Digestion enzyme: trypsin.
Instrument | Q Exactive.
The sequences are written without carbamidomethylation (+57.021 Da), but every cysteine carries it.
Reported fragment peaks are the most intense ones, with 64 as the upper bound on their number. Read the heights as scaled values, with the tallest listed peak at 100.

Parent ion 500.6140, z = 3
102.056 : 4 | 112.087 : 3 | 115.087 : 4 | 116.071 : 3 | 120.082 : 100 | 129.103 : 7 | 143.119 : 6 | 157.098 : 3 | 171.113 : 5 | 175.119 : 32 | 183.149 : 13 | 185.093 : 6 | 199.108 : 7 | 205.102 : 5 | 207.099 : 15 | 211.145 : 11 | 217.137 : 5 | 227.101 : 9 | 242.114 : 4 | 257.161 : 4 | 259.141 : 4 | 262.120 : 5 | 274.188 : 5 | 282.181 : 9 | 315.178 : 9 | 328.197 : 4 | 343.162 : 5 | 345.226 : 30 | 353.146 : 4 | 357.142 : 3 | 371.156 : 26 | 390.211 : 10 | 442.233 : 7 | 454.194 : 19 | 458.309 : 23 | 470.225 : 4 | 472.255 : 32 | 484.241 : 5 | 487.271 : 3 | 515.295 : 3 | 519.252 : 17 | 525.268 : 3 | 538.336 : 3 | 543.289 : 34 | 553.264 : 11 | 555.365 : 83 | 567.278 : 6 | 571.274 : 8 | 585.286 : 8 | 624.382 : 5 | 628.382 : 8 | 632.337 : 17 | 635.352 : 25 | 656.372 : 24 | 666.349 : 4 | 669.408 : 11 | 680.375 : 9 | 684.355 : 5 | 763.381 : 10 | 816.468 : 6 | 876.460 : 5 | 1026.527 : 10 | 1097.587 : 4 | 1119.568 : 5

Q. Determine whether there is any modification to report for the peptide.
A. No, none to report.

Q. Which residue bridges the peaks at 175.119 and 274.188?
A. The spacing of 99.069 matches valine (V), whose residue mass is 99.068.

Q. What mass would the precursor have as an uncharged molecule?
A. From (m/z − 1.00728) × 3 we get 1498.820 Da.

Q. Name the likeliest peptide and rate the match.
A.
* IPSGETVFNPLAVR, near certain

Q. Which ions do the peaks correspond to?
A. 102.056 immonium E, 112.087 immonium R-NH3, 120.082 immonium F, 143.119 internal AV-CO, 157.098 internal PS-CO, 171.113 internal AV, 175.119 y1, 183.149 a2, 185.093 internal PS, 211.145 b2, 242.114 internal PSG, 257.161 y2-NH3, 262.120 internal FN, 274.188 y2, 282.181 internal PLA, 328.197 y3-NH3, 345.226 y3, 371.156 internal PSGE, 458.309 y4, 484.241 b5, 538.336 y5-NH3, 555.365 y5, 567.278 b6-H2O, 571.274 internal PSGETV, 585.286 b6, 666.349 b7-H2O, 669.408 y6, 684.355 b7, 816.468 y7
Probable second peptide in the scan: SRIDALPESGVLMLENTR [z=4] - 390.211 y3, 472.255 b4, 519.252 y4, 543.289 b5, 632.337 y5, 656.372 b6, 763.381 y6, 876.460 y7, 1026.527 b10